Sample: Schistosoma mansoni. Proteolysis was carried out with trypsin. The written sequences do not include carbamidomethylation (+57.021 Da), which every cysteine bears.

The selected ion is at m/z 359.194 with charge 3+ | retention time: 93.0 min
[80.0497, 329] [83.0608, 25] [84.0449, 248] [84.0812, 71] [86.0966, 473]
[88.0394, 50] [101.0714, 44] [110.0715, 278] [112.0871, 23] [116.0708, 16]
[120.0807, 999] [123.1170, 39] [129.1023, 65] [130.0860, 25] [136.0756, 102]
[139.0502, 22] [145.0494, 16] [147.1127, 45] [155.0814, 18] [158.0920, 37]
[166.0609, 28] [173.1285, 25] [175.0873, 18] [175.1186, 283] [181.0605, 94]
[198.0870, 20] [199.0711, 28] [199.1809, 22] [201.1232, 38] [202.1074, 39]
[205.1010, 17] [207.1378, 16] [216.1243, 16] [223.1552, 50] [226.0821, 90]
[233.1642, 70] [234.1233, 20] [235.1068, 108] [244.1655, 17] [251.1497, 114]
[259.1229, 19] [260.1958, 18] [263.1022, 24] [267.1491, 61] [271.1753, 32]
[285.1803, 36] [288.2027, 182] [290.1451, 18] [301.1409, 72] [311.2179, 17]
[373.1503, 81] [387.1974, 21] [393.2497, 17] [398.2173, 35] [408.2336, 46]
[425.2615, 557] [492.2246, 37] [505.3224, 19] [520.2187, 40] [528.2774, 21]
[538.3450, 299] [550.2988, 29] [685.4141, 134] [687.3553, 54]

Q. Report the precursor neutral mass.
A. 1074.560 Da, where the mass equals 3 times (m/z − 1.00728).

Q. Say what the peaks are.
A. imm(F) = 120.0807, y3 = 425.2615, imm(L/I) = 86.0966, y4 = 538.3450, y1 = 175.1186, imm(H) = 110.0715, imm(Q-NH3) = 84.0449, y2 = 288.2027, y5 = 685.4141, internal-LH = 251.1497, internal-DF-CO = 235.1068, b2-H2O = 226.0821, b3-H2O = 373.1503, internal-LH-CO = 223.1552, imm(D) = 88.0394, y3-NH3 = 408.2336, a1 = 101.0714, b4-H2O = 520.2187, y1-NH3 = 158.0920, internal-FLH = 398.2173, y2-NH3 = 271.1753, internal-DF = 263.1022, imm(R-NH3) = 112.0871

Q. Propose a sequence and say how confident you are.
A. QDFFLHLR
Confidence in the match: 99%

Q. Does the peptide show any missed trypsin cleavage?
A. The peptide contains none.

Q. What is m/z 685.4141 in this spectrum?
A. That peak, m/z 685.4141, is y5: the last 5 residues (FLHLR), charge 1+.